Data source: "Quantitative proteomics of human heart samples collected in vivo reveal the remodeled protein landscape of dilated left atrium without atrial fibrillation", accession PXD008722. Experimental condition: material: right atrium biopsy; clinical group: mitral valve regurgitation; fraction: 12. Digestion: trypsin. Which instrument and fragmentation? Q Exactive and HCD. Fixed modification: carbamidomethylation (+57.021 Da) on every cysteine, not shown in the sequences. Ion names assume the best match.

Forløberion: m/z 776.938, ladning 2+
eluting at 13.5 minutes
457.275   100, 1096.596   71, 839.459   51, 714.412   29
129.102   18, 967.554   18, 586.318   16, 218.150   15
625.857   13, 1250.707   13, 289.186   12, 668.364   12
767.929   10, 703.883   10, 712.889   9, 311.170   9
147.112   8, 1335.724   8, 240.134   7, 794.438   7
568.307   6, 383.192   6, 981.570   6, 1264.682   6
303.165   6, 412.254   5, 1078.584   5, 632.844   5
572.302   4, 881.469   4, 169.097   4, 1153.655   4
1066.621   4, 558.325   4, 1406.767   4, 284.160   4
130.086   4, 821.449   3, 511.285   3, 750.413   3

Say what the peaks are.
- y1 +K, 147.112
- y2 +A, 218.150
- y3 +A, 289.186
- y5 +PA, 457.275
- y6 +D, 572.302
- y9 +PAV, 839.459
- y10 +K, 967.554
- y11 +V, 1066.621
- y12 +S, 1153.655
- y13 +P, 1250.707
- y13^2, 625.857
- y15^2 +SS, 712.889
- b3 +KSS, 303.165
- b6 +PSV, 586.318
- b7 +K, 714.412
- b10 +PAV, 981.570
- b11 +D, 1096.596
- b13 +PA, 1264.682
- b13^2, 632.844
- b14 +A, 1335.724
- b14^2, 668.364
- b15 +A, 1406.767
- b15^2, 703.883
- y1-H2O, 129.102
- y1-NH3, 130.086
- y9-H2O, 821.449
- b4-NH3, 383.192
- b6-H2O, 568.307
- b8-NH3, 794.438
- b11-H2O, 1078.584
- a6, 558.325
- p-H2O^2, 767.929
- internal PA, 169.097
- internal PAA, 240.134
- internal PSV, 284.160
- internal PAAA, 311.170
- internal PSVK, 412.254

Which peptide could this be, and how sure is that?
KSSPSVKPAVDPAAAK, 0.99

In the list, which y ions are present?
y1, y2, y3, y5, y6, y9, y10, y11, y12, y13 and y15.

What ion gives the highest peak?
The peak at m/z 457.275 comes from y5, that is, the last 5 residues (PAAAK), charge 1+.

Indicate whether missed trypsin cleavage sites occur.
Uncut after K1; total 1.